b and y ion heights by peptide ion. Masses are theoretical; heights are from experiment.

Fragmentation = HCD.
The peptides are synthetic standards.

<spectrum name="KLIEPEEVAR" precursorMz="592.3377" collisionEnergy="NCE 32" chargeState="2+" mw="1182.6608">
<moz>175.119 242.186 246.156 345.224 350.685 355.270 474.267 484.313 603.310 700.362 829.405 942.489 1055.573</moz>
<i>7 11 3 5 7 9 6 9 5 100 54 96 46</i>
<ion>"y1" "b2" "y2" "y3" "y6++" "b3" "y4" "b4" "y5" "y6" "y7" "y8" "y9"</ion>
</spectrum>

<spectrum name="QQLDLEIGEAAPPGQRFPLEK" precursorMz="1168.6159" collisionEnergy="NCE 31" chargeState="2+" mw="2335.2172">
<moz>147.113 257.124 276.155 370.208 485.235 486.292 584.827 598.320 727.362 789.462 840.446 926.502 974.542 1026.510 1040.557 1071.595 1095.563 1097.547 1239.684 1310.722 1439.764 1496.786 1609.870 1738.912 1851.996 1967.023</moz>
<i>8 32 12 16 16 24 8 20 28 12 12 16 12 4 32 28 12 12 48 44 16 100 44 28 8 8</i>
<ion>"y1" "b2" "y2" "b3" "b4" "y4" "y10++" "b5" "b6" "y6" "b7" "y17++" "y8" "b9" "y19++" "y9" "b20++" "b10" "y11" "y12" "y13" "y14" "y15" "y16" "y17" "y18"</ion>
</spectrum>

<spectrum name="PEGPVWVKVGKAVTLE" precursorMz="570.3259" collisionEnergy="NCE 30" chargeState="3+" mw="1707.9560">
<moz>148.060 227.103 261.145 284.124 362.192 472.792 480.245 496.782 589.340 615.366 624.859 660.393 666.325 674.393 713.427 717.414 724.917 741.938 765.393 781.459 806.459 816.483 893.488 944.578 1043.646</moz>
<i>100 67 46 24 10 19 51 13 12 9 14 14 62 26 12 44 25 70 44 21 57 43 7 41 23</i>
<ion>"y1" "b2" "y2" "b3" "y3" "y9++" "b5" "b9++" "b11++" "y11++" "b12++" "y6" "b6" "b13++" "y13++" "y7" "b14++" "y14++" "b7" "b15++" "y15++" "y8" "b8" "y9" "y10"</ion>
</spectrum>

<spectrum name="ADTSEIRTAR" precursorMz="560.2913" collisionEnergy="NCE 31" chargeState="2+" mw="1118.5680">
<moz>175.119 187.071 246.156 288.119 308.698 347.204 373.219 416.735 467.259 524.773 745.432 773.379 832.464 933.511 945.464</moz>
<i>11 3 1 2 12 2 2 2 100 2 13 1 15 13 4</i>
<ion>"y1" "b2" "y2" "b3" "y5++" "y3" "y6++" "y7++" "y8++" "y9++" "y6" "b7" "y7" "y8" "b9"</ion>
</spectrum>

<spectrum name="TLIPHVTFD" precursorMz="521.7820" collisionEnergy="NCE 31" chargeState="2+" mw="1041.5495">
<moz>134.045 215.139 281.113 328.223 331.205 381.729 382.161 414.716 481.229 562.335 618.288 661.403 715.341 762.451 828.425 909.519 941.509</moz>
<i>12 100 12 6 1 1 1 3 3 2 22 4 77 8 61 1 3</i>
<ion>"y1" "b2" "y2" "b3" "b6++" "b7++" "y3" "y7++" "y4" "b5" "y5" "b6" "y6" "b7" "y7" "b8" "y8"</ion>
</spectrum>

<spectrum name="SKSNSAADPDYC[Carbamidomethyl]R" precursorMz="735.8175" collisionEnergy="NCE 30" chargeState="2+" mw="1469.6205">
<moz>175.119 216.134 303.166 335.150 417.209 487.215 498.213 504.241 575.278 646.315 692.302 710.293 761.342 825.320 896.357 967.394 973.422 1054.426 1168.469 1255.501</moz>
<i>3 22 8 6 4 3 23 3 3 4 5 100 30 14 20 17 6 14 10 40</i>
<ion>"y1" "b2" "b3" "y2" "b4" "b10++" "y3" "b5" "b6" "b7" "y12++" "y5" "b8" "y6" "y7" "y8" "b10" "y9" "y10" "y11"</ion>
</spectrum>

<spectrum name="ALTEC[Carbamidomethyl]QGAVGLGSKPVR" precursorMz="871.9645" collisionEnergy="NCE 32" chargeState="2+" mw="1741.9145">
<moz>175.119 185.128 286.176 371.240 415.219 499.335 586.367 643.389 664.859 729.380 756.473 779.904 813.494 836.446 912.562 930.435 983.600 1040.621 1168.680 1328.710 1457.753 1558.801</moz>
<i>35 19 20 57 17 10 9 49 25 16 18 33 100 12 46 12 28 80 26 34 13 8</i>
<ion>"y1" "b2" "b3" "y3" "b4" "y4" "y5" "y6" "y13++" "y14++" "y7" "y15++" "y8" "y16++" "y9" "b9" "y10" "y11" "y12" "y13" "y14" "y15"</ion>
</spectrum>

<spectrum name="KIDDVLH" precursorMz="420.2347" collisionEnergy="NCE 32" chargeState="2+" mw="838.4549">
<moz>156.077 242.186 269.161 357.213 368.229 472.240 483.256 571.309 598.283 684.393 711.367</moz>
<i>100 2 24 4 4 4 5 4 20 3 13</i>
<ion>"y1" "b2" "y2" "b3" "y3" "b4" "y4" "b5" "y5" "b6" "y6"</ion>
</spectrum>

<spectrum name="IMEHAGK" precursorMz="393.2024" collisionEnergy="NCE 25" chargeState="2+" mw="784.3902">
<moz>147.113 245.132 275.171 336.660 412.230 541.273 672.313</moz>
<i>10 6 6 12 9 68 100</i>
<ion>"y1" "b2" "y3" "y6++" "y4" "y5" "y6"</ion>
</spectrum>